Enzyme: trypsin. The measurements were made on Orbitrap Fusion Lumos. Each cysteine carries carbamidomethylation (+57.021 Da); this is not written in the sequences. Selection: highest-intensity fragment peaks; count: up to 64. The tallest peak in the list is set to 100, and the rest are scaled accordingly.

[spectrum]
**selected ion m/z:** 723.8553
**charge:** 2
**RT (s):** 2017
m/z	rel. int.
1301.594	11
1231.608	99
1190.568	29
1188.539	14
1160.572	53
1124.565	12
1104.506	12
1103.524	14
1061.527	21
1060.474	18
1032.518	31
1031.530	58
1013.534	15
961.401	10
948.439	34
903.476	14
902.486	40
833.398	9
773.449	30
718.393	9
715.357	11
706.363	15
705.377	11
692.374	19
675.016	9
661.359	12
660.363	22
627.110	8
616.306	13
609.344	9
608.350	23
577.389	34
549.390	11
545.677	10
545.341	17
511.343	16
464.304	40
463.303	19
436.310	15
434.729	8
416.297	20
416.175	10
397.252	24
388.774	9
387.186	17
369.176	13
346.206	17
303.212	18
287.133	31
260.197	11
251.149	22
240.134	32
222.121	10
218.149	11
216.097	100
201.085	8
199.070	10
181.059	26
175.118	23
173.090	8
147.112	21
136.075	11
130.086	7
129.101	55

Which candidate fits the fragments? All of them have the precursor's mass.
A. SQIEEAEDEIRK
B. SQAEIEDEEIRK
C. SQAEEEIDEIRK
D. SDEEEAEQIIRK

Option C, SQAEEEIDEIRK. Matched b and y ion counts: 8 for A, 11 for B, 14 for C and 3 for D.

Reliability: very strong
Identified fragments: b2 (216.097) | y10 (1231.608) | y8 (1031.530) | y1-H2O (129.101) | y9 (1160.572) | y7 (902.486) | b3 (287.133) | y6 (773.449) | y5 (660.363) | y1 (147.112) | y3 (416.297) | y2 (303.212) | y4 (545.341) | y10^2+ (616.306) | b4 (416.175) | b2-NH3 (199.070) | AE-CO internal (173.090) | AE internal (201.085) | y1-NH3 (130.086)